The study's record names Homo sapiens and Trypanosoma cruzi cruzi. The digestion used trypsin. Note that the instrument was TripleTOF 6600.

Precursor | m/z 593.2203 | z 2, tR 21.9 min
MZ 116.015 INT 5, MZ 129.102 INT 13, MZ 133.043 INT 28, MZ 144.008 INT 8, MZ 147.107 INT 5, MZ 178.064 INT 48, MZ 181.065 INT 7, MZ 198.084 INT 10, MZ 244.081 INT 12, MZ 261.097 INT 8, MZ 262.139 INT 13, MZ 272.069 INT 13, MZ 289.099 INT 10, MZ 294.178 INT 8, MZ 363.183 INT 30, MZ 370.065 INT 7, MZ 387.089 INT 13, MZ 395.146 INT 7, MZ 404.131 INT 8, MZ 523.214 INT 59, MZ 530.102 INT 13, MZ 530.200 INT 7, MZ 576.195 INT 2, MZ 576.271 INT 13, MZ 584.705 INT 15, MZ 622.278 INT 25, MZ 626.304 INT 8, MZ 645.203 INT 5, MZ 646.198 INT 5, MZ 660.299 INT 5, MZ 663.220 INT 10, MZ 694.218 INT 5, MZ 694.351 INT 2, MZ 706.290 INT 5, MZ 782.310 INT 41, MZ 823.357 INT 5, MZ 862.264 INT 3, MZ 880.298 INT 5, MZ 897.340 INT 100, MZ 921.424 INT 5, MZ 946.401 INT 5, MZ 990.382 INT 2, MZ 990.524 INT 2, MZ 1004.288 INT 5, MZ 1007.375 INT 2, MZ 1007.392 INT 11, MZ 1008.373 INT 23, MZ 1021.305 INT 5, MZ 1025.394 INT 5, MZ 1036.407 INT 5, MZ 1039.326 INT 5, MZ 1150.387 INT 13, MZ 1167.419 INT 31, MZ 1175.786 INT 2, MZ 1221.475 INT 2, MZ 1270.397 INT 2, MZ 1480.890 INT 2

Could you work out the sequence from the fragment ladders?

For the precursor at m/z 593.2203 in charge state 2+, the neutral mass is 1184.426 Da.

For the y series, read from the C-terminus and start from water plus a proton (19.018):
y2 262.139: +243.121 = a gap that could be D + K, or R + S
y3 363.183: +101.044 = T
y4 523.214: +160.031 = C(+57.02)
y5 622.278: +99.064 = V
y6 782.310: +160.032 = C(+57.02)
y7 897.340: +115.030 = D
y8 1025.394: +128.054 = Q
How far from the last y ion to MH+? 160.04 = C(+57.02)

b series read N-terminus first; origin at a proton (1.007):
b2 289.099: +288.092 = a gap that could be C(+57.02) + Q
b3 404.131: +115.032 = D
b5 663.220: +259.089 = a gap that could be C(+57.02) + V, or M + Q
b ion 1039.326: +376.106 = a gap of unknown composition
Final b -> MH+ less water: 128.10 = K

Between the cleavages of b 1039.326 and y 262.139, by the precursor mass: 115.02 = D

For the matched peptide, C[Carbamidomethyl]QDC[Carbamidomethyl]VC[Carbamidomethyl]TDK, the calculated mass is 1184.426 Da.

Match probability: 0.99
Fragment ions: y7 = 897.340; y4 = 523.214; y6 = 782.310; y3 = 363.183; a1 = 133.043; y5 = 622.278; y8-NH3 = 1008.373; precursor-NH3²⁺ = 584.705; y1-H2O = 129.102; y2 = 262.139; b2-NH3 = 272.069; y8-H2O = 1007.392; b5 = 663.220; b2 = 289.099; b3 = 404.131; a2 = 261.097; y8 = 1025.394; b5-H2O = 645.203; b5-NH3 = 646.198; b8-H2O = 1021.305; b8 = 1039.326